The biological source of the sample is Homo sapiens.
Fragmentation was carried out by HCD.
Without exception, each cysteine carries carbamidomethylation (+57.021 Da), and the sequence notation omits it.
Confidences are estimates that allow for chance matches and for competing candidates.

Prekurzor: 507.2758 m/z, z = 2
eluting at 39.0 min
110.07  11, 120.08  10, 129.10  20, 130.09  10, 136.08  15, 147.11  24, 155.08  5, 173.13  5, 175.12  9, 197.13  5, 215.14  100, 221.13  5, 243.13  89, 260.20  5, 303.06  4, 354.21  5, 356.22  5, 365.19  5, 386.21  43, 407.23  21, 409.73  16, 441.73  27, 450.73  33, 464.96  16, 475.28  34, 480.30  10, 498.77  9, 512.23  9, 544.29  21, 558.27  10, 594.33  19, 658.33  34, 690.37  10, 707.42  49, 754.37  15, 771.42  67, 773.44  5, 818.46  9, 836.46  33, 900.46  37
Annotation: imm H at 110.07, y1-H2O at 129.10, y1-NH3 at 130.09, y1 at 147.11, a2 at 215.14, b2 at 243.13, y2 at 260.20, y6-CH4SO^2 at 354.21, b3 at 356.22, LNH internal at 365.19, y6^2 at 386.21, y3 at 407.23, y7-H2O^2 at 441.73, y7^2 at 450.73, p-CH4SO^2 at 475.28, y4-CH4SO at 480.30, p-NH3^2 at 498.77, LNHM[Oxidation] internal at 512.23, y4 at 544.29, y5-CH4SO at 594.33, y5 at 658.33, y6-CH4SO at 707.42, y6 at 771.42, y7-CH4SO at 836.46, y7 at 900.46
Candidate sequences:
- IELNHM[Oxidation]IK (prob. 99%)
PTMs: oxidation on M6
Protein: Protein yippee-like 3 (YPEL3, P61236)
Species: Homo sapiens
Measured neutral mass: 1012.537 Da
Order taken from the database: none